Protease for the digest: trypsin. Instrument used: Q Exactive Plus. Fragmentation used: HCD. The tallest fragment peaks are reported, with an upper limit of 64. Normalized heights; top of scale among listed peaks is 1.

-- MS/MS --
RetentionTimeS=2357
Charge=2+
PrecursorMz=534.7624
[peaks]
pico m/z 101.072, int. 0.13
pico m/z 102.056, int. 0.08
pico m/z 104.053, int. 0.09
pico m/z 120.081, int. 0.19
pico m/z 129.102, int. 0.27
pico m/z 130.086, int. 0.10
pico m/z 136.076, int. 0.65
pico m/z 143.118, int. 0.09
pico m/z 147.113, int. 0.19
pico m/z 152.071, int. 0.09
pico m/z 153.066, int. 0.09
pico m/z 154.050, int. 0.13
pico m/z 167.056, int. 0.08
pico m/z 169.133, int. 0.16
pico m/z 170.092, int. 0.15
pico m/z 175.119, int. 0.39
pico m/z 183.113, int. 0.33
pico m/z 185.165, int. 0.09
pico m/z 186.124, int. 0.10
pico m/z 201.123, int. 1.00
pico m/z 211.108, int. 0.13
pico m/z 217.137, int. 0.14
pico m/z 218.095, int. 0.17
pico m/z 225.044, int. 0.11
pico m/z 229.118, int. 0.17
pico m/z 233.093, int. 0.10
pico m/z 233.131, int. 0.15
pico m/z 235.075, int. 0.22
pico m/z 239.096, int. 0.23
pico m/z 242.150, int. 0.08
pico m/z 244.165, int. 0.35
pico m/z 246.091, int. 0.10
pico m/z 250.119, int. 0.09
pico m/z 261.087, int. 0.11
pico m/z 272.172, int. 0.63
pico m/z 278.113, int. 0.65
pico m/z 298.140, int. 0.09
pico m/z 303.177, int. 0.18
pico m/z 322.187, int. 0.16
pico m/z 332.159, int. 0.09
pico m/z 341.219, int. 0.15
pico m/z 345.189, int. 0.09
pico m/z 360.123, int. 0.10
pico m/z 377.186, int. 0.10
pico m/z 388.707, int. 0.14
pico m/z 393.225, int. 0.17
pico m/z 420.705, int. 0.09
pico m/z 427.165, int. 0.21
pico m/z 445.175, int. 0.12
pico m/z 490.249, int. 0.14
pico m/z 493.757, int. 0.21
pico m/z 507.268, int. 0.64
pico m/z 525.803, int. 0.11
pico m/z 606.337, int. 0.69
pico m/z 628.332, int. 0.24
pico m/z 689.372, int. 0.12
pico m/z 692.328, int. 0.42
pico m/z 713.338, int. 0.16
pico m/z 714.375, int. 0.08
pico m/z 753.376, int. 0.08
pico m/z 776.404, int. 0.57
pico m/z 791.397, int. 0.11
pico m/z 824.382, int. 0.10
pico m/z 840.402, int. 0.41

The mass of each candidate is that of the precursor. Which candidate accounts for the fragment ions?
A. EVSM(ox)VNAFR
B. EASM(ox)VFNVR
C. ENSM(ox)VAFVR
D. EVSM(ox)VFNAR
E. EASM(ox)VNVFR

Option A, EVSM(ox)VNAFR. b and y ion matches: 10 for A, 1 for B, 1 for C, 8 for D and 2 for E.

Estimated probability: 0.99
Fragment assignments: {"y1": 175.119, "y2": 322.187, "y3": 393.225, "y4": 507.268, "y5": 606.337, "y6": 753.376, "y6++": 377.186, "y7": 840.402, "y7++": 420.705, "b2": 229.118, "y6-CH4SO": 689.372, "y6-CH4SO++": 345.189, "y7-CH4SO": 776.404, "y7-CH4SO++": 388.707, "b2-H2O": 211.108, "b3-H2O": 298.140, "b4-H2O": 445.175, "a1": 102.056, "a2": 201.123, "immonium M": 104.053, "immonium F": 120.081}